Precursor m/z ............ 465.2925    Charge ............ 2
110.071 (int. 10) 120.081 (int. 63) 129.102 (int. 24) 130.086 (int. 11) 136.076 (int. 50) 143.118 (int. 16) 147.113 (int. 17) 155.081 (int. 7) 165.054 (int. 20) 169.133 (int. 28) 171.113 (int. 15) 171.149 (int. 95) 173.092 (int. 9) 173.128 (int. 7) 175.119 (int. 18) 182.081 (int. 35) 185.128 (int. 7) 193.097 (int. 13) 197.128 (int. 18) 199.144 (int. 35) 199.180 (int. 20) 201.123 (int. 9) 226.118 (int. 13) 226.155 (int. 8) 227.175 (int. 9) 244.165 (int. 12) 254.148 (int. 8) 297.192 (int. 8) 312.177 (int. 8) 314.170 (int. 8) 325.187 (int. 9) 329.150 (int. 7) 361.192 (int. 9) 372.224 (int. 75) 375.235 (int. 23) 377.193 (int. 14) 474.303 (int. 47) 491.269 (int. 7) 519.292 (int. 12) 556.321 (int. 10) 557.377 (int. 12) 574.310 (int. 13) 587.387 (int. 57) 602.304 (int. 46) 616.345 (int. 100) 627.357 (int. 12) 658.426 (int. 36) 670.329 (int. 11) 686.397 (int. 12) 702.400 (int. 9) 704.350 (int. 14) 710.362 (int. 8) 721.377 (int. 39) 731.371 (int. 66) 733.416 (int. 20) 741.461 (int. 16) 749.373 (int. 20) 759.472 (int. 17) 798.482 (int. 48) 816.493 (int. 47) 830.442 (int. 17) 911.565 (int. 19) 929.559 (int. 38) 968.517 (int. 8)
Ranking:
1) LGTALVTVR [99%]
Modifications: none | Calculated mass: 928.5706 Da | Precursor error: -0.1 ppm | Neutral mass: 928.570 Da | Stretches of unproven order: T7-V8
Identified fragments: y5 = 587.387, y8-H2O = 798.482, y8 = 816.493, y4 = 474.303, y6 = 658.426, y3 = 375.235, y1 = 175.119, y7 = 759.472, a2 = 143.118, y7-H2O = 741.461, b2 = 171.113, a3 = 244.165, b4-H2O = 325.187, b3-H2O = 254.148

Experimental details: Source species: Nicotiana benthamiana. Experimental condition: material: leaf nuclear fractions and isolated Cajal bodies; extract: fluorescence-activated sorted nuclei and particles, crosslink reversed; method: label-free, Orbitrap Exploris 480, top20 HCD; pooled peak list. The proteins underwent trypsin digestion. Charge deconvolution was applied to those fragments whose charge was readable.